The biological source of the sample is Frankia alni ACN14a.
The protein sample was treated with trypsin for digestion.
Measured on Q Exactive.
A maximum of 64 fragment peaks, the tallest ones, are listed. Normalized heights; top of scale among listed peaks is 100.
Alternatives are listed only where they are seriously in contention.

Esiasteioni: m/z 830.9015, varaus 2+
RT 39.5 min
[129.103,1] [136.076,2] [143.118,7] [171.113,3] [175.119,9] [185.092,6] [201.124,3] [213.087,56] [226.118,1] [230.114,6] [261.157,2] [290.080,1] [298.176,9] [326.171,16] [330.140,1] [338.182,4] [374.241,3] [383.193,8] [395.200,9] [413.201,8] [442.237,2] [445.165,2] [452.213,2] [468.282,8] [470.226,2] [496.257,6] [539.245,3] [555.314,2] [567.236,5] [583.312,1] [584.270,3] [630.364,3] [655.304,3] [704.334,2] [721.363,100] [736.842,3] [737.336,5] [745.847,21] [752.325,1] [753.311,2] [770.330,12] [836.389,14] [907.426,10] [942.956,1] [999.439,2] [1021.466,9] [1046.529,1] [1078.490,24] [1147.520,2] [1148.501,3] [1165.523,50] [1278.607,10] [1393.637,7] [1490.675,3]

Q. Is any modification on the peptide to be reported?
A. No modifications to list.

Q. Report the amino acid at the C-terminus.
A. Arginine, written R.

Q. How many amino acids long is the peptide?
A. 16 amino acid residues.

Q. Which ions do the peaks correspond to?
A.
y(1)	175.119
y(2)	338.182
y(3)	395.200
y(6)	721.363
y(7)	836.389
y(8)	907.426
y(9)	1021.466
y(10)	1078.490
y(11)	1165.523
y(12)	1278.607
y(13)	1393.637
y(14)	1490.675
y(14)++	745.847
b(2)	171.113
b(4)	383.193
b(6)	583.312
y(6)-NH3	704.334
y(14)-H2O++	736.842
a(2)	143.118
a(6)	555.314
int(PD-CO)	185.092
int(IS)	201.124
int(PD)	213.087
int(PQ)	226.118
int(QT)	230.114
int(LPD)	326.171
int(SGNA)	330.140
int(PDIS)	413.201
int(PDISG)	470.226
int(PDISGN)	584.270
imm. Y	136.076

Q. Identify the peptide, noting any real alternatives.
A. GLPDISGNADPQTGYR [99%]

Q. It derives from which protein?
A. Serine-Carboxyl Peptidase (FRAAL0791, Q0RSK2), residues 370 to 385.

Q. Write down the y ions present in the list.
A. y1, y2, y3, y6, y7, y8, y9, y10, y11, y12, y13 and y14.